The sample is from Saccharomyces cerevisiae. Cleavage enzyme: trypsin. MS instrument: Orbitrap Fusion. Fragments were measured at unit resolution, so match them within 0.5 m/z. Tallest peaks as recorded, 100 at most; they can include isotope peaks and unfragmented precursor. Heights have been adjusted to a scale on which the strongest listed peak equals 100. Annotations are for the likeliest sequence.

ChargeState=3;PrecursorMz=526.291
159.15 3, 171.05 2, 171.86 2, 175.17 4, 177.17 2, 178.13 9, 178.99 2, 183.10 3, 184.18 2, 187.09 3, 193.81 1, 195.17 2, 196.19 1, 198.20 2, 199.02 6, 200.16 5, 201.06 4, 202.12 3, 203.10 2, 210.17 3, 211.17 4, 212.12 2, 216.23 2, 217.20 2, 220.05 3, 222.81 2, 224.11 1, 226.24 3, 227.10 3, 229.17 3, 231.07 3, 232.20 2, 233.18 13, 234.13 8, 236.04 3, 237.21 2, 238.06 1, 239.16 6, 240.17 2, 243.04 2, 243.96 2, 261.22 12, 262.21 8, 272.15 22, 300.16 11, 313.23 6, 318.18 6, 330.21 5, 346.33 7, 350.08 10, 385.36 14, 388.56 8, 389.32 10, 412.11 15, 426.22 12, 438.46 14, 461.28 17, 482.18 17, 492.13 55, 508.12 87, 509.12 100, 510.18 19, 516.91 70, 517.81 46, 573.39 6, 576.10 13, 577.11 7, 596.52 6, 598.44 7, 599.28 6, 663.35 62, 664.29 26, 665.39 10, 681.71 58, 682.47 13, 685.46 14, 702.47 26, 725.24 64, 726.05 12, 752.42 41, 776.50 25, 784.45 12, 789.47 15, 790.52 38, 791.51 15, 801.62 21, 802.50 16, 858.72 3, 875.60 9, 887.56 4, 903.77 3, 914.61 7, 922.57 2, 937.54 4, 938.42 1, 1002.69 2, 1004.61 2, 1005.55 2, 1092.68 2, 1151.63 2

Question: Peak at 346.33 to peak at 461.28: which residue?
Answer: Gap: 114.95 | Match: aspartate (D) | Residue mass: 115.03

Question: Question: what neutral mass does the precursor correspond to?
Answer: From (m/z − 1.00728) × 3 we get 1575.851 Da.

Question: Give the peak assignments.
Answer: 216.23 b2 | 313.23 b3 | 346.33 y3 | 426.22 b4 | 438.46 y8++ | 461.28 y4 | 573.39 b5 | 663.35 y6 | 664.29 y6 M+1 | 681.71 y12++ | 685.46 b6-NH3 | 702.47 b6 | 725.24 y13++ | 776.50 y7 | 801.62 b7 | 875.60 y8 | 914.61 b8 | 1004.61 y9 | 1151.63 y10

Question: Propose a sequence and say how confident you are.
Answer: KSPIFEVLSDDAKK
Match confidence: 0.99
Other possibilities: nothing close

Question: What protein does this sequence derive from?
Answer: Actin-like protein ARP9 (ARP9, Q05123), residues 215 to 228.

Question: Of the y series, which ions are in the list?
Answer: y3, y4, y6, y7, y8, y9, y10, y12 and y13.

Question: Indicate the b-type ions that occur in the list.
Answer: b2, b3, b4, b5, b6, b7 and b8.

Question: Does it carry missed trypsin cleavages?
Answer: Count: 2. Location: after K1 and K13.